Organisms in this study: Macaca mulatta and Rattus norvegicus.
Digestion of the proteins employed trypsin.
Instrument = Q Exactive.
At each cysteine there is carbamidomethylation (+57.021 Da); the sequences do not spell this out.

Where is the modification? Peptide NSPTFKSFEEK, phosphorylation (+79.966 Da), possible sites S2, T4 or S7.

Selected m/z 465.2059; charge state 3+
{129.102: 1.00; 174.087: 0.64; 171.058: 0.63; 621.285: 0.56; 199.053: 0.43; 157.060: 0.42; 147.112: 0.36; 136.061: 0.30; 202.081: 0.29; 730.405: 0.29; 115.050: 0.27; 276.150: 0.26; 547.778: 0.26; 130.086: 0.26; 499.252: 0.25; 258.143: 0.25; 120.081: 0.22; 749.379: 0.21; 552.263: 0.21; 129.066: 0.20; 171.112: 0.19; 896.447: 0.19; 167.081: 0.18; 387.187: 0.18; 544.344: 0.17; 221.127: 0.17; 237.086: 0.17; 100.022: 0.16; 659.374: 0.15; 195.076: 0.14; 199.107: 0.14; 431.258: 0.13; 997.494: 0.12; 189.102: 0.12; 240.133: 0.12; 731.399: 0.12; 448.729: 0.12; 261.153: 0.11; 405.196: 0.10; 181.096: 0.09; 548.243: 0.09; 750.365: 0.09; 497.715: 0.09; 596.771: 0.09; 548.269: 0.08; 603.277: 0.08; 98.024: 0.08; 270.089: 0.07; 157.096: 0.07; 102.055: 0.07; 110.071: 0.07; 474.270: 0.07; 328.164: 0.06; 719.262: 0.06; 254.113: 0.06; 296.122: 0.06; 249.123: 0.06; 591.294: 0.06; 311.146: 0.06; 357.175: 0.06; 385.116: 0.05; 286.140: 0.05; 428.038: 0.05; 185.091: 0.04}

S7 bears the modification, and the peptide is NSPTFKS[Phospho]FEEK. The ion evidence from y7++ at 497.715 and y5 at 719.262 matches a modified S7 and not a modification on T4. When tested against b2 at 202.081, y7++ at 497.715 and y8++ at 548.243, the placement at S7 holds and the placement at S2 does not.

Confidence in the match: 0.99
Fragment annotation: 102.06 imm(E); 120.08 imm(F); 129.10 y1-H2O; 130.09 y1-NH3; 147.11 y1; 157.10 int(SP-CO); 167.08 int(SP-H2O); 171.11 int(PT-CO); 174.09 a2; 181.10 int(PT-H2O); 185.09 int(SP); 199.11 int(PT); 202.08 b2; 221.13 int(TF-CO); 249.12 int(TF); 258.14 y2-H2O; 286.14 int(SPT); 311.15 y5-H3PO4++; 387.19 y3-H2O; 405.20 y3; 448.73 y7-H3PO4++; 474.27 int(PTFK); 497.72 y7++; 499.25 y8-H3PO4++; 547.78 y9-H3PO4++; 548.24 y8++; 552.26 y4; 591.29 y10-H3PO4++; 596.77 y9++; 621.29 y5-H3PO4; 719.26 y5; 749.38 y6-H3PO4; 896.45 y7-H3PO4; 997.49 y8-H3PO4